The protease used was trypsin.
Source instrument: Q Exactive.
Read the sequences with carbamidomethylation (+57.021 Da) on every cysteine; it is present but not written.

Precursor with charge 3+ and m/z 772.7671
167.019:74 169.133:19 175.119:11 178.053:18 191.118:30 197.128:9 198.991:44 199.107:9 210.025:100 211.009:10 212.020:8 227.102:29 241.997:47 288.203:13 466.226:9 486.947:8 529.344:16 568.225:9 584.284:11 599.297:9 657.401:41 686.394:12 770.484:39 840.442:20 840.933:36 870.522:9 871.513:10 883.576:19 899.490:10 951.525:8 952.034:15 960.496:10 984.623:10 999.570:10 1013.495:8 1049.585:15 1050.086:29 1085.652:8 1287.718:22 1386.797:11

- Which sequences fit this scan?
  AFPVCNLKVSDTTLLQQLIR
Certainty: firm, 99%
Could also be: -

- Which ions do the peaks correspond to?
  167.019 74 ?
169.133 19 ?
175.119 11 y1
178.053 18 ?
191.118 30 a2
197.128 9 ?
198.991 44 ?
199.107 9 ?
210.025 100 ?
211.009 10 ?
212.020 8 ?
227.102 29 ?
241.997 47 ?
288.203 13 y2
466.226 9 ?
486.947 8 ?
529.344 16 y4
568.225 9 ?
584.284 11 internal PVCNL
599.297 9 ?
657.401 41 y5
686.394 12 ?
770.484 39 y6
840.442 20 ?
840.933 36 ?
870.522 9 ?
871.513 10 y15^2
883.576 19 y7
899.490 10 ?
951.525 8 y16^2
952.034 15 y16^2 isotope
960.496 10 ?
984.623 10 y8
999.570 10 ?
1013.495 8 ?
1049.585 15 y18^2
1050.086 29 y18^2 isotope
1085.652 8 y9
1287.718 22 y11
1386.797 11 y12

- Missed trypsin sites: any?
  After K8; 1 in total.

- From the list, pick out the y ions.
  y1, y2, y4, y5, y6, y7, y8, y9, y11, y12, y15, y16 and y18.

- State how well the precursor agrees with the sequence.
  Taking 772.7630 as the calculated m/z, the error equals +5.3 ppm.